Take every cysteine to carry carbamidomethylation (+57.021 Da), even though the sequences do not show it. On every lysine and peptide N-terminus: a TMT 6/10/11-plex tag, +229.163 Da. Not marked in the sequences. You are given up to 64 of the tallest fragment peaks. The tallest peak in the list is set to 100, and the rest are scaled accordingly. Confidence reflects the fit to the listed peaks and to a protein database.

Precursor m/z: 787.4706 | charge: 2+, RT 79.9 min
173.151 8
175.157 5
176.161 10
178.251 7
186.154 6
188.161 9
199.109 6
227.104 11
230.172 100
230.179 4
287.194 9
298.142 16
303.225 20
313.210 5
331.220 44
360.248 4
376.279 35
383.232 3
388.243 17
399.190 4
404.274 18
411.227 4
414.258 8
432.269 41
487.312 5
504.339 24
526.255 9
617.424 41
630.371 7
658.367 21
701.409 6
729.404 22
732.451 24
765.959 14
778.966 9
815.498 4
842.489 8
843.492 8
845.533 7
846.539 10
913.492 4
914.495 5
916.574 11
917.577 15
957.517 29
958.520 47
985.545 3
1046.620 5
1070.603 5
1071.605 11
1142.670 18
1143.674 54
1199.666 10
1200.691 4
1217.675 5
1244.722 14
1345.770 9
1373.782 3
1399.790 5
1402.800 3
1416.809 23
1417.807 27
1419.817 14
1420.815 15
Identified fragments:
y1 +K 376.28
y2 +Q 504.34
y3 +L 617.42
y4 +D 732.45
y5 +I 845.53
y6 +A 916.57
y8 +PE 1142.67
b1 +T 331.22
b2 +T 432.27
b4 +PE 658.37
b5 +A 729.40
b6 +I 842.49
b7 +D 957.52
b8 +L 1070.60
y2-NH3 487.31
b2-H2O 414.26
a1 303.23
a2 404.27
a4 630.37
a5 701.41
int PEA 298.14
int TPEA 399.19
int PEAI 411.23
int PEAID 526.26
intact tag 230.17
Peptide: TTPEAIDLQK 99%
Modifications: only the fixed ones | Theoretical neutral mass: 1572.9129 Da | Mass error: +8.7 ppm | Matched intensity: 55% | Cleavages seen: 8 of 9 | Species: Desulfitobacterium hafniense | Precursor neutral mass: 1572.927 Da

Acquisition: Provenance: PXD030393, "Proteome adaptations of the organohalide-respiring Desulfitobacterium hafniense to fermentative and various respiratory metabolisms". Organism: Desulfitobacterium hafniense DCB-2. Sample details: strain: DCB-2; material: cells; extract: OFF-Gel peptide fraction; fraction: 02. Protease used: trypsin. Instrument and fragmentation method: Orbitrap Fusion Lumos, HCD.